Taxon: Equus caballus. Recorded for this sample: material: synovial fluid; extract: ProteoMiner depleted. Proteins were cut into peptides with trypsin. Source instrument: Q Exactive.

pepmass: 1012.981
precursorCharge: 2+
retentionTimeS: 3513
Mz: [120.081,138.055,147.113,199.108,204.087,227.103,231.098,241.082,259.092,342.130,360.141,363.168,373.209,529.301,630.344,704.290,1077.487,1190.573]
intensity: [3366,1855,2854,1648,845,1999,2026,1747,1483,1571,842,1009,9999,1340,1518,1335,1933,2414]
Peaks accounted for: {"147.113": "y1", "373.209": "y3", "529.301": "y5", "630.344": "y6", "1077.487": "y10", "1190.573": "y11", "259.092": "b2", "360.141": "b3", "241.082": "b2-H2O", "342.130": "b3-H2O", "704.290": "b6-H2O", "231.098": "a2", "199.108": "int PE-CO", "227.103": "int PE", "363.168": "int TFN", "120.081": "imm F"}
Proposed sequence: EETFNTLLC(cam)ASETGVPEK
Confidence: very likely, 90%
Theoretical neutral mass: 2023.9408 Da; Cleavages seen: 8 of 17; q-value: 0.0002; From protein: Pregnancy zone protein (LOC100061763, F6REX3); Protein positions: 919-936; Organism: Equus caballus; Neutral mass: 2023.947 Da